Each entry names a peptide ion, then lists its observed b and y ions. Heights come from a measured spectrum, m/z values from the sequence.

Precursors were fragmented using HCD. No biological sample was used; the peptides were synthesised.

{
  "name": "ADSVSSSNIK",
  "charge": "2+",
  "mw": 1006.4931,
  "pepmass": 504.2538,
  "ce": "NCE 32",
  "masses": [147.113, 187.071, 260.197, 274.103, 373.172, 374.240, 548.304, 635.336, 734.404, 821.436],
  "heights": [10, 23, 4, 21, 4, 5, 17, 100, 17, 25],
  "label": ["y1", "b2", "y2", "b3", "b4", "y3", "y5", "y6", "y7", "y8"]
}

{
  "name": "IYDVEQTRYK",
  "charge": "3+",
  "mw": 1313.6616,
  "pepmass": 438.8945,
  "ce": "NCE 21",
  "masses": [147.113, 277.155, 284.166, 310.176, 348.195, 392.182, 412.717, 462.251, 466.277, 491.250, 519.764, 567.325, 601.296, 620.293, 695.383, 824.426, 923.495],
  "heights": [1, 6, 1, 1, 1, 1, 3, 9, 1, 1, 82, 2, 100, 1, 2, 3, 1],
  "label": ["y1", "b2", "y4(2+)", "y2", "y5(2+)", "b3", "y6(2+)", "y7(2+)", "y3", "b4", "y8(2+)", "y4", "y9(2+)", "b5", "y5", "y6", "y7"]
}

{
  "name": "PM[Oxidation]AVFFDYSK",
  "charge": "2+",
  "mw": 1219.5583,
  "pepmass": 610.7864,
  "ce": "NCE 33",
  "masses": [147.113, 234.145, 245.095, 316.133, 397.208, 415.201, 512.235, 562.260, 562.269, 659.304, 709.338, 806.372, 824.365, 905.440, 976.477, 987.428, 1123.513],
  "heights": [38, 56, 100, 59, 56, 35, 26, 19, 19, 30, 6, 65, 25, 33, 79, 2, 19],
  "label": ["y1", "y2", "b2", "b3", "y3", "b4", "y4", "y9(2+)", "b5", "y5", "b6", "y6", "b7", "y7", "y8", "b8", "y9"]
}

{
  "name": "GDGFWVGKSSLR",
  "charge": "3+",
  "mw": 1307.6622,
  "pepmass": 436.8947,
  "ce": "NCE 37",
  "masses": [173.056, 175.119, 230.077, 288.203, 295.685, 324.195, 373.730, 375.235, 462.267, 466.769, 540.303, 568.814, 590.362, 647.383, 746.452, 932.531],
  "heights": [18, 25, 3, 4, 1, 9, 11, 9, 47, 7, 1, 3, 10, 100, 45, 9],
  "label": ["b2", "y1", "b3", "y2", "y5(2+)", "y6(2+)", "y7(2+)", "y3", "y4", "y8(2+)", "y9(2+)", "y10(2+)", "y5", "y6", "y7", "y8"]
}

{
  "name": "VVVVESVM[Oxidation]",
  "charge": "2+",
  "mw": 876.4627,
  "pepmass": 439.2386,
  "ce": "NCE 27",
  "masses": [166.053, 199.144, 265.122, 298.213, 352.154, 397.281, 481.196, 580.265, 613.356, 679.333],
  "heights": [100, 54, 18, 22, 14, 8, 7, 4, 4, 7],
  "label": ["y1", "b2", "y2", "b3", "y3", "b4", "y4", "y5", "b6", "y6"]
}

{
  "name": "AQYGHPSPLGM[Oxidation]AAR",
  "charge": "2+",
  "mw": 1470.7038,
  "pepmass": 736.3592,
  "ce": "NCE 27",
  "masses": [175.119, 200.103, 363.166, 420.188, 458.239, 521.250, 526.769, 555.280, 557.247, 613.785, 636.811, 654.299, 700.841, 731.387, 741.331, 818.419, 915.472, 951.468, 1052.531, 1109.552, 1155.525, 1272.615, 1297.599],
  "heights": [4, 9, 2, 2, 3, 2, 13, 12, 69, 2, 24, 3, 2, 12, 7, 5, 100, 3, 4, 6, 1, 4, 2],
  "label": ["y1", "b2", "b3", "b4", "y9(2+)", "y5", "y10(2+)", "y11(2+)", "b5", "b12(2+)", "y12(2+)", "b6", "y13(2+)", "y7", "b7", "y8", "y9", "b9", "y10", "y11", "b11", "y12", "b13"]
}

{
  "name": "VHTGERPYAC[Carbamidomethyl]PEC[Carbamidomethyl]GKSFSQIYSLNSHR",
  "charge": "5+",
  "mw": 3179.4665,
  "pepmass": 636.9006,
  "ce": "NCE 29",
  "masses": [175.119, 200.109, 237.135, 257.130, 312.178, 313.672, 338.182, 340.677, 357.188, 391.182, 399.210, 438.720, 466.547, 470.735, 480.241, 495.262, 506.254, 513.253, 559.291, 581.596, 586.269, 595.290, 602.807, 610.607, 626.337, 638.304, 659.630, 670.655, 680.347, 688.640, 699.317, 713.369, 719.857, 723.998, 731.326, 769.021, 779.332, 807.843, 812.416, 834.383, 871.891, 876.432, 892.431, 915.406, 929.431, 989.516, 1005.479, 1011.501, 1096.486, 1153.028, 1171.531],
  "heights": [12, 2, 75, 5, 7, 10, 11, 2, 18, 1, 21, 26, 2, 1, 1, 4, 5, 68, 1, 1, 25, 4, 1, 1, 36, 3, 3, 4, 2, 15, 10, 100, 3, 1, 17, 8, 6, 6, 4, 2, 3, 51, 3, 2, 2, 6, 3, 2, 6, 2, 3],
  "label": ["y1", "y3(2+)", "b2", "y4(2+)", "y2", "y5(2+)", "b3", "b6(2+)", "y6(2+)", "b10(3+)", "y3", "y7(2+)", "b12(3+)", "b8(2+)", "y12(3+)", "y8(2+)", "b9(2+)", "y4", "y9(2+)", "b15(3+)", "b10(2+)", "y15(3+)", "y10(2+)", "b16(3+)", "y5", "y16(3+)", "b17(3+)", "y17(3+)", "b6", "b18(3+)", "b12(2+)", "y6", "y12(2+)", "y18(3+)", "b19(3+)", "b20(3+)", "b13(2+)", "b14(2+)", "y14(2+)", "y21(3+)", "b15(2+)", "y7", "y15(2+)", "b16(2+)", "y23(3+)", "y8", "y17(2+)", "b9", "b19(2+)", "b20(2+)", "b10"]
}

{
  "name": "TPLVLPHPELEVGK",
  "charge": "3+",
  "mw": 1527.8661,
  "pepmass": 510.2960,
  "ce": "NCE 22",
  "masses": [147.113, 199.108, 303.203, 312.192, 379.732, 386.216, 411.260, 454.745, 503.272, 559.814, 609.348, 665.890, 714.417, 758.456, 771.425, 1005.536],
  "heights": [11, 32, 8, 21, 17, 39, 10, 11, 38, 42, 64, 100, 33, 10, 19, 7],
  "label": ["y1", "b2", "y3", "b3", "b7(2+)", "y7(2+)", "b4", "y8(2+)", "y9(2+)", "y10(2+)", "y11(2+)", "y12(2+)", "y13(2+)", "b7", "y7", "y9"]
}

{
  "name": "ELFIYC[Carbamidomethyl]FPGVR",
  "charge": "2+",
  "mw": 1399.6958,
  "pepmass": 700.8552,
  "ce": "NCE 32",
  "masses": [175.119, 243.134, 274.187, 331.209, 368.184, 390.202, 428.262, 449.716, 503.286, 506.258, 575.330, 579.792, 666.350, 735.361, 826.380, 898.424, 1011.508, 1158.576, 1271.661],
  "heights": [7, 53, 1, 2, 1, 28, 26, 5, 3, 1, 20, 1, 1, 43, 1, 100, 33, 19, 1],
  "label": ["y1", "b2", "y2", "y3", "y6(2+)", "b3", "y4", "y7(2+)", "b4", "y8(2+)", "y5", "y9(2+)", "b5", "y6", "b6", "y7", "y8", "y9", "y10"]
}

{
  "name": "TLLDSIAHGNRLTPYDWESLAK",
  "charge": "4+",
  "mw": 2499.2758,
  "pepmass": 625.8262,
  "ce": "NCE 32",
  "masses": [147.113, 215.139, 418.266, 554.769, 589.817, 596.301, 619.980, 657.674, 686.685, 725.027, 733.388, 762.722, 796.907, 800.417, 825.418, 893.947, 929.466, 1029.524, 1087.037, 1108.531],
  "heights": [36, 36, 9, 9, 20, 16, 17, 9, 21, 31, 21, 100, 12, 9, 28, 36, 52, 24, 11, 23],
  "label": ["y1", "b2", "y4", "y9(2+)", "b11(2+)", "y15(3+)", "y16(3+)", "y17(3+)", "y18(3+)", "y19(3+)", "y6", "y20(3+)", "y13(2+)", "y21(3+)", "y14(2+)", "y15(2+)", "y16(2+)", "y18(2+)", "y19(2+)", "y9"]
}

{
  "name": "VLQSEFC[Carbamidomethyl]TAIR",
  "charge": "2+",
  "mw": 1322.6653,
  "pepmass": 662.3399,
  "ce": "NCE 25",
  "masses": [175.119, 213.160, 288.203, 341.218, 359.240, 384.197, 428.250, 460.288, 556.264, 557.293, 612.806, 620.318, 767.387, 896.429, 965.440, 983.461, 1036.477, 1111.520, 1149.561, 1224.604],
  "heights": [13, 34, 7, 24, 10, 3, 6, 14, 44, 7, 14, 26, 51, 25, 4, 100, 1, 49, 1, 3],
  "label": ["y1", "b2", "y2", "b3", "y3", "y6(2+)", "b4", "y4", "y9(2+)", "b5", "y10(2+)", "y5", "y6", "y7", "b8", "y8", "b9", "y9", "b10", "y10"]
}

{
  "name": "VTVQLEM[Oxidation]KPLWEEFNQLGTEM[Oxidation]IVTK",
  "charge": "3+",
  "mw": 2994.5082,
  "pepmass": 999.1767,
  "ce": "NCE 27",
  "masses": [147.113, 201.123, 248.160, 347.229, 428.250, 460.313, 541.334, 607.348, 670.377, 671.365, 735.887, 736.391, 800.408, 817.412, 837.439, 873.942, 894.460, 930.964, 945.507, 994.993, 1007.544, 1051.535, 1135.603, 1155.644, 1228.098, 1249.646, 1284.640, 1341.724, 1396.714, 1470.766, 1599.809, 1746.877],
  "heights": [7, 21, 30, 20, 15, 7, 10, 13, 9, 8, 7, 19, 17, 10, 14, 6, 100, 6, 10, 15, 42, 5, 10, 14, 6, 15, 4, 10, 6, 4, 5, 4],
  "label": ["y1", "b2", "y2", "y3", "b4", "y4", "b5", "y5", "b6", "b11(2+)", "b12(2+)", "y6", "b13(2+)", "b7", "y7", "b14(2+)", "y8", "b15(2+)", "b8", "b16(2+)", "y9", "b17(2+)", "y10", "b10", "y20(2+)", "y11", "y21(2+)", "b11", "y12", "b12", "b13", "b14"]
}

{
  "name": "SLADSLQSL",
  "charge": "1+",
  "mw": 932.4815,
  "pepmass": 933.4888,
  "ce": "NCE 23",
  "masses": [132.102, 201.123, 272.160, 347.193, 387.187, 460.277, 474.219, 547.309, 587.304, 662.336, 715.362, 733.373, 802.394],
  "heights": [2, 6, 2, 37, 20, 14, 24, 11, 70, 12, 100, 23, 68],
  "label": ["y1", "b2", "b3", "y3", "b4", "y4", "b5", "y5", "b6", "y6", "b7", "y7", "b8"]
}

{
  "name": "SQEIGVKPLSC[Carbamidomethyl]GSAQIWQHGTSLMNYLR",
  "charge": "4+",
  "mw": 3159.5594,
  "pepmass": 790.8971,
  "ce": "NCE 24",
  "masses": [175.119, 216.098, 345.140, 458.225, 515.246, 565.309, 596.301, 606.642, 614.314, 628.819, 660.330, 696.350, 707.853, 708.003, 737.014, 753.370, 771.883, 807.060, 809.912, 849.758, 873.941, 882.781, 896.466, 901.788, 909.459, 939.483, 952.546, 952.975, 981.486, 982.497, 1054.535, 1061.501, 1191.594, 1210.086],
  "heights": [4, 100, 79, 22, 5, 2, 9, 2, 7, 2, 3, 5, 2, 4, 3, 16, 3, 11, 8, 17, 10, 7, 13, 76, 8, 47, 3, 5, 16, 73, 5, 6, 3, 15],
  "label": ["y1", "b2", "b3", "b4", "b5", "y4", "y10(2+)", "y15(3+)", "b6", "b12(2+)", "y11(2+)", "y5", "b14(2+)", "y18(3+)", "y19(3+)", "y12(2+)", "b15(2+)", "y21(3+)", "y13(2+)", "y22(3+)", "y14(2+)", "y23(3+)", "y7", "y24(3+)", "y15(2+)", "y25(3+)", "b9", "y16(2+)", "y17(2+)", "y26(3+)", "y9", "y18(2+)", "y10", "y21(2+)"]
}